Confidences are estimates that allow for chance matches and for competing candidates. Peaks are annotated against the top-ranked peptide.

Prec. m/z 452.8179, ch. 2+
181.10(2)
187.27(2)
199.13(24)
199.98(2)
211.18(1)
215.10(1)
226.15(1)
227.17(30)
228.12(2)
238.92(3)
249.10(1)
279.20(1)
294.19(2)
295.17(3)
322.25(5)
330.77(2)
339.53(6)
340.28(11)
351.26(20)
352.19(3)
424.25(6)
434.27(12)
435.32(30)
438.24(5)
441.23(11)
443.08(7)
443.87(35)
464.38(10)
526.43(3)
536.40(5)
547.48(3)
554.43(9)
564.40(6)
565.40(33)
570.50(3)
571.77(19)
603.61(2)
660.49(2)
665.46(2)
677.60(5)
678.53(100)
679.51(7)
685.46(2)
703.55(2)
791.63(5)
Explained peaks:
  181.10 y1
  199.13 a2
  227.17 b2
  294.19 y2
  322.25 b3-H2O
  340.28 b3
  351.26 y3
  352.19 y3 isotope
  441.23 b4
  443.87 precursor-H2O++
  464.38 y4
  526.43 a5
  536.40 b5-H2O
  547.48 y5-H2O
  554.43 b5
  565.40 y5
  660.49 y6-H2O
  678.53 y6
  679.51 y6 isotope
  791.63 y7
Top candidate: ILLTLGIR[+6.0201] [firm]
Mods: a heavy SILAC label on R8 | Molecular formula: C36[13C]6H79N11O10 | Backbone bonds with an ion: 7 of 7 | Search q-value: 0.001 | Protein match: Cell cycle and apoptosis regulator protein 2 (CCAR2, Q8N163) | Position in protein: 728-735 | Precursor neutral mass: 903.621 Da | Order taken from the database: none

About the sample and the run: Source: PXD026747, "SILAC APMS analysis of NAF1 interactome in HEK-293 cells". Origin (species): Homo sapiens. Recorded for this sample: strain: Flp-In T-REx 293; material: cells; time: 3 h induction. Protease used: trypsin. Spectra were acquired on LTQ Orbitrap Elite. The fragment scans are low resolution (about ±0.5 m/z).